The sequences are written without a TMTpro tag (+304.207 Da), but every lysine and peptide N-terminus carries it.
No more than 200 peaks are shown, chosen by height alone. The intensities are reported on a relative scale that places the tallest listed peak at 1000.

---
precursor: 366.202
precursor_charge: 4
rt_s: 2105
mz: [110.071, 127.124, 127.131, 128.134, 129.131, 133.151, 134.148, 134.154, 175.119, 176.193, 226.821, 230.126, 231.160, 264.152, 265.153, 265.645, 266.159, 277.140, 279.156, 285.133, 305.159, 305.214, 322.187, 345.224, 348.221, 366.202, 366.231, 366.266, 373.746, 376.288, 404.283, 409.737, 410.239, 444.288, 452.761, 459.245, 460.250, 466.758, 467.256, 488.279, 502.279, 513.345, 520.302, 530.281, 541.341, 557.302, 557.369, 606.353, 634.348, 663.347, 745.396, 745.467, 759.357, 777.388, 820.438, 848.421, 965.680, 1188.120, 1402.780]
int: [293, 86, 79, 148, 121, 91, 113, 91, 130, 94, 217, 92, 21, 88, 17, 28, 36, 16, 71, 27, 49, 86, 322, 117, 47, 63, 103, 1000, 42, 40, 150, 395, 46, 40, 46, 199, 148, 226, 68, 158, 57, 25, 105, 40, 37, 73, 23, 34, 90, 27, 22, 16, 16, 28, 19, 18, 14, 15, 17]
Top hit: RIEDNAHFR, probability 99%
Formula: C57[13C]7H101N19[15N]2O18; Theoretical neutral mass: 1460.7809 Da; Share of listed intensity explained: 49%; Backbone bonds with an ion: 7 of 8; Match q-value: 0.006; Measured neutral mass: 1460.779 Da; Cleavage: one end was not made by the enzyme
Explained peaks: b4^2+ (409.74), y2 (322.19), immonium H (110.07), b5^2+ (466.76), y3 (459.25), reporter ion (128.13), y1 (175.12), reporter ion (129.13), reporter ion (134.15), y3^2+ (230.13), reporter ion (133.15), reporter ion (134.15), reporter ion (127.12), tag ion (305.21), reporter ion (127.13), b5^2+ isotope (467.26), parent^4+ (366.20), b6^2+ (502.28), y2-NH3 (305.16), b4^2+ isotope (410.24), y4 (530.28), y4^2+ (265.65), internal HF (285.13), b2-NH3 (557.37), b1^2+ (231.16), y6 (759.36)

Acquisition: Digestion of the proteins employed trypsin. Instrument used: Orbitrap Fusion Lumos.